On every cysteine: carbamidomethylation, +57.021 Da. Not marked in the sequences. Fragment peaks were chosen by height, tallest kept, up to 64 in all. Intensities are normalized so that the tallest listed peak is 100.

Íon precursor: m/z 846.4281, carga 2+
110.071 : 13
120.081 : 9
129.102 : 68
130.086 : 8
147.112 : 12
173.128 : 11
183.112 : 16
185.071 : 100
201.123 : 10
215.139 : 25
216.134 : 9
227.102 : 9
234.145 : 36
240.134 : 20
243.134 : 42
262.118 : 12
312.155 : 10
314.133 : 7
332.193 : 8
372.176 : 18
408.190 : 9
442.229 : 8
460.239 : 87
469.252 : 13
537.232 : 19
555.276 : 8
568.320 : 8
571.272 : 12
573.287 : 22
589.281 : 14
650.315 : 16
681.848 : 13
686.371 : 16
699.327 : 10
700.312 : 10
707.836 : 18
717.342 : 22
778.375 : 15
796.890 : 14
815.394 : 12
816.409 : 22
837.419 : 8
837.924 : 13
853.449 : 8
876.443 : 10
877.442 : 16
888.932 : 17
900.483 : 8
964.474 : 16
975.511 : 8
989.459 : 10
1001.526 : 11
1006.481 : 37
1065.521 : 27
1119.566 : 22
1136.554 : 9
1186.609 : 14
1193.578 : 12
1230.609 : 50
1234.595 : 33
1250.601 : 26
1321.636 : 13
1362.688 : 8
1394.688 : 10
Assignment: VTEKDIW[Trp->Kynurenin]VQEPESK
Reliability: probable
Elemental formula: C74H118N18O27
Precursor error: +0.2 ppm
Explained intensity: 50%
Protein: Amine oxidase [flavin-containing] A (MAOA, P21397)
Position in protein: 466-479
Labelled peaks:
y1-H2O	129.102
y1-NH3	130.086
y1	147.112
a2	173.128
b2-H2O	183.112
b2	201.123
y2-H2O	216.134
internal EP	227.102
y2	234.145
b3-H2O	312.155
internal PES	314.133
y4-H2O	442.229
y4	460.239
b5-H2O	555.276
y5-H2O	571.272
b5	573.287
y5	589.281
y11²⁺	681.848
b6	686.371
y6-H2O	699.327
y6-NH3	700.312
y6	717.342
y13²⁺	796.890
y7	816.409
parent-H2O²⁺	837.419
parent-H2O²⁺ 13C	837.924
b7	876.443
b8	975.511
y8-NH3	989.459
y8	1006.481
y9	1119.566
y10	1234.595
y11	1362.688

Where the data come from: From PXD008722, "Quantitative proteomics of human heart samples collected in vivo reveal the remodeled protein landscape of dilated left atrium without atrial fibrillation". The specimen is from Homo sapiens. Recorded for this sample: material: right atrium biopsy; clinical group: mitral valve regurgitation; fraction: 9. Cleaved with trypsin. Data were collected with HCD fragmentation on Q Exactive.